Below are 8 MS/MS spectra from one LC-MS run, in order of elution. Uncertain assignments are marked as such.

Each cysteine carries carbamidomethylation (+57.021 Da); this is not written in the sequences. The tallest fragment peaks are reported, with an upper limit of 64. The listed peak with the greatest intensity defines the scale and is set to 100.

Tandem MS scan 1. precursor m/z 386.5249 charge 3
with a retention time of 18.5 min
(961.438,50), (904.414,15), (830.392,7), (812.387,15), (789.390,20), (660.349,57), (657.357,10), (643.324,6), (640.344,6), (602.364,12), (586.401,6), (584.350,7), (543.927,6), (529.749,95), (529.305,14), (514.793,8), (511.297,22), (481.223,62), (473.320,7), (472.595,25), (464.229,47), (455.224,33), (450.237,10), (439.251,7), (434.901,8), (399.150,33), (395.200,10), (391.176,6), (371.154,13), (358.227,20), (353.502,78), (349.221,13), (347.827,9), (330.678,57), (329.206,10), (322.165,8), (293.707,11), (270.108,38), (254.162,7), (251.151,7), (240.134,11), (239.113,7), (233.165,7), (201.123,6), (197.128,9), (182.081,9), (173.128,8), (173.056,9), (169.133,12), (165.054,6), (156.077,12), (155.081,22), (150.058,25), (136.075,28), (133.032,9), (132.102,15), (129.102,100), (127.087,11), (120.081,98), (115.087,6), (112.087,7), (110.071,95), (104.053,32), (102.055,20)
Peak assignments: none made
What it could be: unidentified

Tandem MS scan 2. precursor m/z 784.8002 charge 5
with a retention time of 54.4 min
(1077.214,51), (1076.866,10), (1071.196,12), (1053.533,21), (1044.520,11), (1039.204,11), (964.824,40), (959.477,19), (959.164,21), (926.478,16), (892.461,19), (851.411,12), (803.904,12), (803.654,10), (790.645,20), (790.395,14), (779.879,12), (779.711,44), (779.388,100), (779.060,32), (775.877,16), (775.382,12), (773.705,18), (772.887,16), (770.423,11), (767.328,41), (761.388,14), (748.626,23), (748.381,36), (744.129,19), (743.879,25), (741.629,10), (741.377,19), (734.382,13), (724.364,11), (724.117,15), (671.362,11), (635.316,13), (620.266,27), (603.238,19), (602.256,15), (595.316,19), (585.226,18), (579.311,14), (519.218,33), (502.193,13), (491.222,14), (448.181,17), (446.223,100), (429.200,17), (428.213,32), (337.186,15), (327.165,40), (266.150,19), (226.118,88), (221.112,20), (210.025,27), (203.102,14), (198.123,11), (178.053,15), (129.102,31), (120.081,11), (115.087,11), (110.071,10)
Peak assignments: none made
What it could be: unassigned

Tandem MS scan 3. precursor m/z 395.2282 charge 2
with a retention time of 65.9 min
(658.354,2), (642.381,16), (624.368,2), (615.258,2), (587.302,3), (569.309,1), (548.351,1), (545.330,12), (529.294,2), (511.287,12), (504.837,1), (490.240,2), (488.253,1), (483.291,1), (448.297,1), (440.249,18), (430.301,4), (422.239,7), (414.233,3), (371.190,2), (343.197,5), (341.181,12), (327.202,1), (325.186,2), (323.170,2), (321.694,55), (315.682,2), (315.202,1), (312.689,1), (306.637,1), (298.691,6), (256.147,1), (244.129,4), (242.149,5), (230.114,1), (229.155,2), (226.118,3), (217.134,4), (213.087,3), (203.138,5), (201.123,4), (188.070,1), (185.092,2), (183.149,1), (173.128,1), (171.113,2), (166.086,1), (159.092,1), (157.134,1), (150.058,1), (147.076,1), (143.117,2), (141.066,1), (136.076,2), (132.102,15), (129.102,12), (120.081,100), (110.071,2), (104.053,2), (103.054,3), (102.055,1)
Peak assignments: 132.102 y1+, 203.138 y2+, 430.301 y4+, 545.330 y5+, 642.381 y6+, 321.694 y6++, 488.253 b4+, 658.354 b6+, 624.368 y6-H2O+, 312.689 y6-H2O++, 569.309 b5-H2O+, 217.134 a2+, 143.117 int(VA-CO), 171.113 int(VA), 185.092 int(PD-CO), 213.087 int(PD), 244.129 int(DK), 341.181 int(PDK), 343.197 int(DKV), 414.233 int(DKVA), 440.249 int(PDKV), 511.287 int(PDKVA), 120.081 immonium F
What it could be:
1. FPDKVAI: 80%
2. FPDKVAL: 15%

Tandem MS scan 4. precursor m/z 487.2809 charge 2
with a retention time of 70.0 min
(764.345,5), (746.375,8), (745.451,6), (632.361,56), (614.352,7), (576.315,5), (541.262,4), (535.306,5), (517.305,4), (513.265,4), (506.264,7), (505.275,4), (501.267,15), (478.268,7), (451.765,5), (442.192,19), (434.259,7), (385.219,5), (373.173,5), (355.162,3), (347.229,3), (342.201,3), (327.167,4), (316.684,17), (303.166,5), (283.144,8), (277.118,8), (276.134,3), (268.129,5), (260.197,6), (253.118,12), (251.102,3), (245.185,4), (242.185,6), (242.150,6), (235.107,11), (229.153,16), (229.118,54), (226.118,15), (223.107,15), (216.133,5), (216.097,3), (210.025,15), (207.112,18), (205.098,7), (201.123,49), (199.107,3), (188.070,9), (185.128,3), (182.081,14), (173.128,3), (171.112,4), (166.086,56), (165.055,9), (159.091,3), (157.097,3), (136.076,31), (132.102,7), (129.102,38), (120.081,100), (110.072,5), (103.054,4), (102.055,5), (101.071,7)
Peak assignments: 132.102 y1+, 260.197 y2+, 347.229 y3+, 434.259 y4+, 535.306 y5+, 632.361 y6+, 316.684 y6++, 745.451 y7+, 229.118 b2+, 342.201 b3+, 242.185 y2-H2O+, 614.352 y6-H2O+, 201.123 a2+, 303.166 int(SSK), 373.173 int(PTSS), 501.267 int(PTSSK)
What it could be:
1. DLIPTSSKL: 99%
Matched intensity: 32%
Cleavages seen: 7 of 8
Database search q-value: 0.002

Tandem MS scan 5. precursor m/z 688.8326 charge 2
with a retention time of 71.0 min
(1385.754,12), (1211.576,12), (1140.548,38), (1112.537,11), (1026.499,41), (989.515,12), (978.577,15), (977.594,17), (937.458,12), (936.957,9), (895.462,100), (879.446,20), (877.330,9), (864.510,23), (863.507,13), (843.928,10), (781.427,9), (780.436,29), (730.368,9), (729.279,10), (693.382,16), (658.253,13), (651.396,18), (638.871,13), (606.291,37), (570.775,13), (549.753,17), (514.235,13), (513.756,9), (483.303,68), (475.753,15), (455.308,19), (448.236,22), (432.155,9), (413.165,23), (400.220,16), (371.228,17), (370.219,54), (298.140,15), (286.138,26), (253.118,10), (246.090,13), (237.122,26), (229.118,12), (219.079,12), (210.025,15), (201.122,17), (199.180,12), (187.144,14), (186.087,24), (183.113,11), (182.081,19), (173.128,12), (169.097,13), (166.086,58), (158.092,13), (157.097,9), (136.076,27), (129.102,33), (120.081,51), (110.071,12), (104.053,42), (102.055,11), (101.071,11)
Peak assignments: 166.086 y1+, 237.122 y2+, 370.219 b3+, 483.303 b4+, 651.396 b6+, 780.436 b7+, 895.462 b8+, 448.236 b8++, 1026.499 b9+, 513.756 b9++, 1140.548 b10+, 570.775 b10++, 1211.576 b11+, 606.291 b11++, 877.330 y8-NH3+, 455.308 a4+, 158.092 int(NA-CO), 169.097 int(PA), 186.087 int(NA), 246.090 int(MN), 298.140 int(PAE), 413.165 int(PAED), 432.155 int(DMNA), 658.253 int(PAEDMN), 102.055 immonium E, 104.053 immonium M, 120.081 immonium F
What it could be:
1. VNRIPAEDMNAF: 98%
Matched intensity: 59%
Cleavages seen: 8 of 11
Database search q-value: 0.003

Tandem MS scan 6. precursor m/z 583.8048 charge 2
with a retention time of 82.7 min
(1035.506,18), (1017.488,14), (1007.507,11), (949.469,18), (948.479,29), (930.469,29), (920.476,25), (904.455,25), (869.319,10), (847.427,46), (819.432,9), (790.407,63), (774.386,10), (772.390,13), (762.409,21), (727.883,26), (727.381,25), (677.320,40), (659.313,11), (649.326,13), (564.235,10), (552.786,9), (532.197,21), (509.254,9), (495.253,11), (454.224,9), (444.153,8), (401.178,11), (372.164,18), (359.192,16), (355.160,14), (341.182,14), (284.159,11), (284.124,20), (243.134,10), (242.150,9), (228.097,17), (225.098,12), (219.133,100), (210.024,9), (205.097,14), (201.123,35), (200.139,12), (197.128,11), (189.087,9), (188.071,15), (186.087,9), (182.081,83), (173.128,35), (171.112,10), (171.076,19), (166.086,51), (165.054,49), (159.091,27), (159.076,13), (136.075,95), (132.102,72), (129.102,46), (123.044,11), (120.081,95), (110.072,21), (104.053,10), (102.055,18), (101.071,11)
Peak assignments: 132.102 y1+, 219.133 y2+, 401.178 b3+, 564.235 b4+, 677.320 b5+, 790.407 b6+, 847.427 b7+, 948.479 b8+, 1035.506 b9+, 201.123 y2-H2O+, 359.192 y4-H2O+, 659.313 b5-H2O+, 772.390 b6-H2O+, 930.469 b8-H2O+, 1017.488 b9-H2O+, 509.254 b9-H2O++, 102.055 a1+, 649.326 a5+, 762.409 a6+, 819.432 a7+, 920.476 a8+, 1007.507 a9+, 159.076 int(GT), 171.076 int(TS-H2O), 171.112 int(LG), 189.087 int(TS), 136.075 immonium Y
What it could be:
1. EDRYLLGTSL: 99%
Matched intensity: 49%
Cleavages seen: 7 of 9
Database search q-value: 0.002

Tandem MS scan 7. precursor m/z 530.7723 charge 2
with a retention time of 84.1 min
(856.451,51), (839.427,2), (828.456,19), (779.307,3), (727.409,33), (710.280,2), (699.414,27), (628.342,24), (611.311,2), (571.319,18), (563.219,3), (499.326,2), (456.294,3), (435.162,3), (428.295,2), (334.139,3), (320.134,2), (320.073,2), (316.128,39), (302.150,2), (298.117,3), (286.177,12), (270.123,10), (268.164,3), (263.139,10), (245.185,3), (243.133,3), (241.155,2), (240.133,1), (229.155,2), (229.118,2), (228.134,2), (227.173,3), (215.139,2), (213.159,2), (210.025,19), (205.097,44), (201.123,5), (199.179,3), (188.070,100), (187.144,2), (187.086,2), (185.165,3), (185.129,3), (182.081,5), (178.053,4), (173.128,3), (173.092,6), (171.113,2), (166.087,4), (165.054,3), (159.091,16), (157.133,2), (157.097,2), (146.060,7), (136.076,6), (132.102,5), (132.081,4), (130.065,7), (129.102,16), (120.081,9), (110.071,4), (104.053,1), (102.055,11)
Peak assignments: 205.097 y1+, 334.139 y2+, 456.294 b4+, 571.319 b5+, 628.342 b6+, 727.409 b7+, 856.451 b8+, 187.086 y1-H2O+, 316.128 y2-H2O+, 611.311 b6-NH3+, 839.427 b8-NH3+, 428.295 a4+, 699.414 a7+, 828.456 a8+, 102.055 immonium E, 159.091 immonium W
What it could be:
1. RVSIDGVEW: 95%
Matched intensity: 50%
Cleavages seen: 5 of 8
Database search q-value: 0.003

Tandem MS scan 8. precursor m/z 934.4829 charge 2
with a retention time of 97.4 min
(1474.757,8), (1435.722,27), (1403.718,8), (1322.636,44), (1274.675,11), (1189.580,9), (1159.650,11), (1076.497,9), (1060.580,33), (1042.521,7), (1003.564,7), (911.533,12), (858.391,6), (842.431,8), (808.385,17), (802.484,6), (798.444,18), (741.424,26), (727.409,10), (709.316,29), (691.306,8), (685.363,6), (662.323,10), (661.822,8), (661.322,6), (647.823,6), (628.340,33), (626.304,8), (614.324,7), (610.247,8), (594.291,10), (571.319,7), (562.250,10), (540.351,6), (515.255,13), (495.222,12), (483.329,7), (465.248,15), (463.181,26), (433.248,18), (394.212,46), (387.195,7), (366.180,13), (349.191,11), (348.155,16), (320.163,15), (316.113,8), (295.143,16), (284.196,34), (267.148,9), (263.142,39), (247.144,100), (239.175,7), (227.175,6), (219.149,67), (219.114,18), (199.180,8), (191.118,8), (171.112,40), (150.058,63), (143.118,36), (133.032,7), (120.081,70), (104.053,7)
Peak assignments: none made
What it could be: no confident match

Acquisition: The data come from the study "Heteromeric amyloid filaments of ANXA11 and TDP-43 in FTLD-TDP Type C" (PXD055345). The sample was sourced from Homo sapiens. The sample: material: prefrontal cortex, sarkosyl-insoluble filament extract; clinical group: FTLD-TDP type C; extract: sarkosyl-insoluble, chymotrypsin digest; fraction: 2. enzyme=chymotrypsin. Instrument: Q Exactive Plus; fragmentation: HCD.